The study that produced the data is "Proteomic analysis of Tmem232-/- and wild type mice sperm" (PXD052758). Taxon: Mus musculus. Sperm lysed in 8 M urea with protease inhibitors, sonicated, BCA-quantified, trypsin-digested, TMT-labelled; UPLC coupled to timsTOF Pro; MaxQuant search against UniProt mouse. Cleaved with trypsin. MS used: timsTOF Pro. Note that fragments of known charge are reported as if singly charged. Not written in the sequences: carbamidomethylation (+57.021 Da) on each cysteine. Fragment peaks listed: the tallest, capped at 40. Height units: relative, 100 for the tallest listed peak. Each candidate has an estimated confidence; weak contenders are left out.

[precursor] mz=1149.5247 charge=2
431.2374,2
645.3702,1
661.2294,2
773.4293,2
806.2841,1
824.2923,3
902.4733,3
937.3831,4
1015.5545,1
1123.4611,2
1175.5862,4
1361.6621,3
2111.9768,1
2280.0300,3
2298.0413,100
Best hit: GETDEEYLWCIEQTLHFK (near certain, 99%)
PTMs: only the fixed ones
Molecular formula: C103H148N24O34S
Mass error: +1.7 ppm
Bonds covered: 10 of 17
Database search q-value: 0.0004
Observed mass: 2297.035 Da
Residues the ladder does not order: G1-E2, T3-E6, T14-L15, H16-K18
Fragment assignments:
431.2374,2 y3
645.3702,1 y5
661.2294,2 b6
773.4293,2 y6
806.2841,1 b7-18
824.2923,3 b7
902.4733,3 y7
937.3831,4 b8
1015.5545,1 y8
1123.4611,2 b9
1175.5862,4 y9
1361.6621,3 y10
2111.9768,1 y16
2280.0300,3 ?
2298.0413,100 prec